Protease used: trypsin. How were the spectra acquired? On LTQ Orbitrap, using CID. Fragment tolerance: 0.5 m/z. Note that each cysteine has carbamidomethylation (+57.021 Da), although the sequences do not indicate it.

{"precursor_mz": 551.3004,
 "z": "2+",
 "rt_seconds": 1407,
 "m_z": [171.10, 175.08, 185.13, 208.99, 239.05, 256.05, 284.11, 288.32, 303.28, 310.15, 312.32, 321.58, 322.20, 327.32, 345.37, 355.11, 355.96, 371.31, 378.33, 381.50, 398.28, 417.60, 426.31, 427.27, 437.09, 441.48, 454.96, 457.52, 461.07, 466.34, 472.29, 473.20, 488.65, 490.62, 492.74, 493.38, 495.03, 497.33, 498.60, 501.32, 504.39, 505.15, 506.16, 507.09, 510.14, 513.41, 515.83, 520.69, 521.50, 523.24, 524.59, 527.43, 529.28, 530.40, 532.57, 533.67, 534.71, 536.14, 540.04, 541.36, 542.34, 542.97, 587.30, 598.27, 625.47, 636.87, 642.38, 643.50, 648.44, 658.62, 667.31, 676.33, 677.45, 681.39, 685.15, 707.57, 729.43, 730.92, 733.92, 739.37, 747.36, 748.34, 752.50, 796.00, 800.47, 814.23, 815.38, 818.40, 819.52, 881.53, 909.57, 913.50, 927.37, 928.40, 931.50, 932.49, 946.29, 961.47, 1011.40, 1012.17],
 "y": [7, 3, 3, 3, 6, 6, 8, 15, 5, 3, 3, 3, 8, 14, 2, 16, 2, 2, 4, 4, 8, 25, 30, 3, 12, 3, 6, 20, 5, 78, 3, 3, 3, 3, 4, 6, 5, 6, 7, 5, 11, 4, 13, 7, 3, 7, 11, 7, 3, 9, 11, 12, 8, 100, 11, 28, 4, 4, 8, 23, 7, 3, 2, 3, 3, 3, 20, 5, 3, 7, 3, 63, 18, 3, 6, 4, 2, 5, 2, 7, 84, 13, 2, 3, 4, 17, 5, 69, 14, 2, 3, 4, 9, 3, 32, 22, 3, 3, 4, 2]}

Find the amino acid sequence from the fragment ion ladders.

The precursor, m/z 551.3004 with charge state 2+, has neutral mass 1100.586 Da.

Beginning at water plus a proton (19.018), read the y ions from the C-terminus:
y1 175.08: +156.06 = R
y2 288.32: +113.24 = L/I
y4 504.39: +216.07 = perhaps D + T, or E + S (order unknown)
y6 676.33: +171.94 = perhaps A + T, or D + G (order unknown)
y7 747.36: +71.03 = A
y8 818.40: +71.04 = A
y9 931.50: +113.10 = L/I
Going from the last y ion to the whole peptide (MH+): 170.09 = perhaps A + V, or G + L/I (order unknown)

b series read N-terminus first; origin at a proton (1.007):
b2 171.10: +170.09 = perhaps A + V, or G + L/I (order unknown)
b3 284.11: +113.01 = L/I
b4 355.11: +71.00 = A
b5 426.31: +71.20 = A
b6 541.36: +115.05 = D
b7 598.27: +56.91 = G
b? 927.37: +329.10 = a stretch that the mass alone does not identify
End of the b ladder to MH+ - H2O: 156.21 = R

Result: {170.09}LAADG{216.07}LR, incomplete where a mass is shown. Each L may be isoleucine.

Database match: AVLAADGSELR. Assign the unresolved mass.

Gap 170.09 -> AV (170.106)
Gap 216.07 -> SE (216.075)
The peptide's calculated mass is 1100.583 Da.

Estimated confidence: high, 99%
Peak identities: 171.10 [b2]; 175.08 [y1]; 284.11 [b3]; 288.32 [y2]; 327.32 [a4]; 355.11 [b4]; 355.96 [b4 M+1]; 398.28 [a5]; 426.31 [b5]; 427.27 [b5 M+1]; 466.34 [y9^2]; 504.39 [y4]; 515.83 [y10^2]; 523.24 [b6-H2O]; 541.36 [b6]; 598.27 [b7]; 667.31 [b8-H2O]; 676.33 [y6]; 677.45 [y6 M+1]; 729.43 [y7-H2O]; 747.36 [y7]; 748.34 [y7 M+1]; 800.47 [y8-H2O]; 818.40 [y8]; 819.52 [y8 M+1]; 909.57 [b10-H2O]; 913.50 [y9-H2O]; 927.37 [b10]; 928.40 [b10 M+1]; 931.50 [y9]; 932.49 [y9 M+1]